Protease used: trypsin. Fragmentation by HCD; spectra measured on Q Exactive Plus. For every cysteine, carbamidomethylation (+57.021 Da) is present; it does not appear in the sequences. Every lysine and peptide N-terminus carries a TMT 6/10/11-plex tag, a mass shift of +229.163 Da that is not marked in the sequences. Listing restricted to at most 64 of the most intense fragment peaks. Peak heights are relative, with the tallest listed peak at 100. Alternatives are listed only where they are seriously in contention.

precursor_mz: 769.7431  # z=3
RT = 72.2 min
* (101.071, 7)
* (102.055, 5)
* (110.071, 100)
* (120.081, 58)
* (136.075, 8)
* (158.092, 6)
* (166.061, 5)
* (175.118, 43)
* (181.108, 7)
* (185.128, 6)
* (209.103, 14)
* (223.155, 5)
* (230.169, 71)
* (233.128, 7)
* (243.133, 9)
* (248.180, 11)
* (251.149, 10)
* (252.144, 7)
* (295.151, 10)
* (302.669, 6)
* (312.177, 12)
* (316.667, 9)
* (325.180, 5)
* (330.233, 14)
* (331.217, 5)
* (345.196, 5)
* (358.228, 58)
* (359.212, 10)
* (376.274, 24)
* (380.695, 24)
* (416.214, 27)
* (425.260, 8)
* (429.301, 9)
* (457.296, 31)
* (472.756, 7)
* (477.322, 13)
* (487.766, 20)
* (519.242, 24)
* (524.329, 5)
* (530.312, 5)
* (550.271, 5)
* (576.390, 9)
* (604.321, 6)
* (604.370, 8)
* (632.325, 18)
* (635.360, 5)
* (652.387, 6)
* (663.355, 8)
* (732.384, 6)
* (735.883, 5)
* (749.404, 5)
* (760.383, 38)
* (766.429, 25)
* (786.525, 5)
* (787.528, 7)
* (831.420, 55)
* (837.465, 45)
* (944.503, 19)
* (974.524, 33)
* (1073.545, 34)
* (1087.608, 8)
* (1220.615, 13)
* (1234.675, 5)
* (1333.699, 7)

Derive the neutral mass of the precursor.
Neutral mass = 3 × (m/z − 1.00728) = 2306.207 Da.

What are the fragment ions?
y1 +R = 175.12, y2 +H = 312.18, y3 +I = 425.26, y4 +V = 524.33, y5 +Q = 652.39, y6 +N = 766.43, y7 +A = 837.47, y8 +H = 974.52, y8^2 = 487.77, y9 +L = 1087.61, y10 +F = 1234.68, b1 +E = 359.21, b2 +C = 519.24, b3 +L = 632.33, b4 +Q = 760.38, b5 +A = 831.42, b6 +L = 944.50, b7 +E = 1073.55, b8 +F = 1220.62, b9 +L = 1333.70, b10^2 +H = 735.88, y1-17 = 158.09, y2-17 = 295.15, y5-17 = 635.36, y6-17 = 749.40, a1 = 331.22, a4 = 732.38, internal-HA-28 = 181.11, internal-AL = 185.13, internal-HA = 209.10, internal-LH-28 = 223.16, internal-LE = 243.13, internal-LH = 251.15, immonium Q = 101.07, immonium E = 102.06, immonium H = 110.07, immonium F = 120.08, tag ion = 230.17

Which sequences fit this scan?
ECLQALEFLHANQVIHR
Est. probability: 99%

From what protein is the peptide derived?
Serine/threonine-protein kinase PAK 2 (Pak2, Q8CIN4), residues 351 to 367.

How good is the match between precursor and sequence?
Error in ppm: -3.5 (calculated m/z 769.7458).